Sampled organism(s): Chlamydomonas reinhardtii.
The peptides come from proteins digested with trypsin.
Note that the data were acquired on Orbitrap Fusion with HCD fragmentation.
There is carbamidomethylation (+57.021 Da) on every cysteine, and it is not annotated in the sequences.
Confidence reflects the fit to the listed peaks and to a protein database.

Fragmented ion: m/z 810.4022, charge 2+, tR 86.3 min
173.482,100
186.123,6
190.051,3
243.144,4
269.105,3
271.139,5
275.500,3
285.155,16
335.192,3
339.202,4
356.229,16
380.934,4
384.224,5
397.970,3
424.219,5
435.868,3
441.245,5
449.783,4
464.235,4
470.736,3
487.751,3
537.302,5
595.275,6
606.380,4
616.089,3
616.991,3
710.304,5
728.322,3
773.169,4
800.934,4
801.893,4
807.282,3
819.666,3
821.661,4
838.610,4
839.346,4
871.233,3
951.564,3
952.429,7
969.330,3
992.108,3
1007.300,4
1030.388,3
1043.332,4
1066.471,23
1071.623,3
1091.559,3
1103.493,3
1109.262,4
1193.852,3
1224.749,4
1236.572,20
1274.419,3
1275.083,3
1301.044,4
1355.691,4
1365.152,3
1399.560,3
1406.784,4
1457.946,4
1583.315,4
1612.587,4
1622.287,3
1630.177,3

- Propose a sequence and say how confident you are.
  IGNVGINLEDMESTK (prob. 99%)

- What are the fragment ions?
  {"y9": 1066.47, "y11": 1236.57, "b3": 285.16, "a4": 356.23, "y8": 952.43, "y5": 595.28, "b5-NH3": 424.22, "b4": 384.22, "GNV internal": 271.14, "b6-NH3": 537.30, "b5": 441.25, "y6": 710.30, "parent-NH3^2+": 801.89, "y4": 464.24, "y7": 839.35, "y3": 335.19}

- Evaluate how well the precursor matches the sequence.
  The calculated m/z equals 810.4009; accordingly, the error equals +1.6 ppm.

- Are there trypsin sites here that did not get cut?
  Count: 0.

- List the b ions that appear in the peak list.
  b3, b4 and b5.